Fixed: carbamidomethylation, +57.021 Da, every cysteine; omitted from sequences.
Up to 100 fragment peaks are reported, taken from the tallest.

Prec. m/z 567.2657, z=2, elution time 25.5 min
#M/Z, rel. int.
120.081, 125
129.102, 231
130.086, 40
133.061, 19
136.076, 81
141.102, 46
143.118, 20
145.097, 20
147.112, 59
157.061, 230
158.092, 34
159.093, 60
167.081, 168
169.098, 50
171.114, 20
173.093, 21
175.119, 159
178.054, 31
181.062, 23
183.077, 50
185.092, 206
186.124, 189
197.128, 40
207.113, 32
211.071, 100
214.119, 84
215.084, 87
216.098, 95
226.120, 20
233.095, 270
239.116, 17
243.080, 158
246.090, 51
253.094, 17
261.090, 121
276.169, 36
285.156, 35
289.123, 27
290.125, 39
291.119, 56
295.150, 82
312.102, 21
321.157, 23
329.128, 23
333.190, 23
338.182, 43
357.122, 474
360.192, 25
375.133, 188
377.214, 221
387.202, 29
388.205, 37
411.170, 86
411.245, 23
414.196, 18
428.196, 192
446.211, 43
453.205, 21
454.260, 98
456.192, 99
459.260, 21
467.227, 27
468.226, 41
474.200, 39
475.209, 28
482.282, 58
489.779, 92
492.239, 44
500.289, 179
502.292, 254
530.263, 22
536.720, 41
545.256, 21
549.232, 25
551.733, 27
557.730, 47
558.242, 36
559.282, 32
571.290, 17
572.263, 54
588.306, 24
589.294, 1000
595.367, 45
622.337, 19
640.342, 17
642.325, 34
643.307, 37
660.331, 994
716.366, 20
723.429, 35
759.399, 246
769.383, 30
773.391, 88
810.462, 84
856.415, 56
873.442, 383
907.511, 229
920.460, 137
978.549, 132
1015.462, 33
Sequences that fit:
* EMNVAPDTTR - 0.99
Mods: none | Chemical formula: C45H76N14O18S | Monoisotopic mass: 1132.5183 Da | Precursor mass error: -1.3 ppm | Bonds covered: 8 of 9 | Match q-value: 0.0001 | Protein: Fibronectin (fn1b, A0A8C4NUH6) | Taxon: Dicentrarchus labrax | Residues the ladder does not order: E1-M2
Ions assigned: 175.119 [y1]; 276.169 [y2]; 377.214 [y3]; 492.239 [y4]; 589.294 [y5]; 295.150 [y5 2+]; 660.331 [y6]; 759.399 [y7]; 873.442 [y8]; 261.090 [b2]; 375.133 [b3]; 474.200 [b4]; 158.092 [y1-NH3]; 572.263 [y5-NH3]; 642.325 [y6-H2O]; 643.307 [y6-NH3]; 856.415 [y8-NH3]; 243.080 [b2-H2O]; 357.122 [b3-H2O]; 456.192 [b4-H2O]; 233.095 [a2]; 141.102 [int AP-CO]; 143.118 [int VA-CO]; 169.098 [int AP]; 171.114 [int VA]; 186.124 [int NV-CO]; 214.119 [int NV]; 246.090 [int MN]; 285.156 [int NVA]

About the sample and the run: Species: Dicentrarchus labrax. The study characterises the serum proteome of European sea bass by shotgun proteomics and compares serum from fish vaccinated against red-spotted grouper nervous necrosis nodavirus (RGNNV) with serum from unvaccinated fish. Recorded for this sample: material: blood serum. Digestion was done with trypsin. MS/MS acquired on Orbitrap Exploris 480.